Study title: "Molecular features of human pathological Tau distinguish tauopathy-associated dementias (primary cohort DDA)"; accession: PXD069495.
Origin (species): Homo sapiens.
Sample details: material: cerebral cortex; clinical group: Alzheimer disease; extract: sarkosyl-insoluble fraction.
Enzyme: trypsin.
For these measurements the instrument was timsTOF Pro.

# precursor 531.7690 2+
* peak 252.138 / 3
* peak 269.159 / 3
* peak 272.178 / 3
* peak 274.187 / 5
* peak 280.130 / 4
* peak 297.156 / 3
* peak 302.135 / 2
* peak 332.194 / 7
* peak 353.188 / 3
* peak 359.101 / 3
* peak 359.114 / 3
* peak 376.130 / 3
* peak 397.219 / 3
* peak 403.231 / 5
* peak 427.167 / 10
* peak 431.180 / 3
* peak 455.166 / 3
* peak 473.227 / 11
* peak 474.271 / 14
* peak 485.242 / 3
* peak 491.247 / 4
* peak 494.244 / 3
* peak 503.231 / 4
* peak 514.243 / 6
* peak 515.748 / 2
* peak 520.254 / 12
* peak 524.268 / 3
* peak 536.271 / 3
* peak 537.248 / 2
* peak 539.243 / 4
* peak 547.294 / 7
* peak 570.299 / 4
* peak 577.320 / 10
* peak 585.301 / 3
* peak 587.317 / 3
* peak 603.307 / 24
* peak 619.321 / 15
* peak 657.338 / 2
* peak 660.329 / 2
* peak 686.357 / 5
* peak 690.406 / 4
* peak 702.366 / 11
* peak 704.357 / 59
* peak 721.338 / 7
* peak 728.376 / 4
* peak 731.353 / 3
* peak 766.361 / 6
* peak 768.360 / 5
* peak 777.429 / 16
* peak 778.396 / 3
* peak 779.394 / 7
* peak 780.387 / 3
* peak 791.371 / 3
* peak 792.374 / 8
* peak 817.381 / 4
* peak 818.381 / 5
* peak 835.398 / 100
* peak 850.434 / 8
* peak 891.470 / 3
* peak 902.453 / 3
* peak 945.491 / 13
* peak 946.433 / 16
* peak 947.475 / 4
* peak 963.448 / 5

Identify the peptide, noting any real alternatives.
* VQMTEAEVR | 99%

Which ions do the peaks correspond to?
274.19	y2
302.14	internal-TEA
403.23	y3
431.18	internal-TEAE
473.23	y8-18(2+)
474.27	y4
585.30	y5-18
603.31	y5
686.36	y6-18
704.36	y6
817.38	y7-18
818.38	y7-17
835.40	y7
946.43	y8-17
963.45	y8

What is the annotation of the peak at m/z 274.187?
m/z 274.187 is assigned as y2, that is, the last 2 residues (VR), charge 1+.

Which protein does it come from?
Serine/threonine-protein phosphatase PP1-beta catalytic subunit (PPP1CB, P62140), residues 27 to 35.

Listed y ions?
y2, y3, y4, y5, y6, y7 and y8.

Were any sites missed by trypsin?
No site was missed.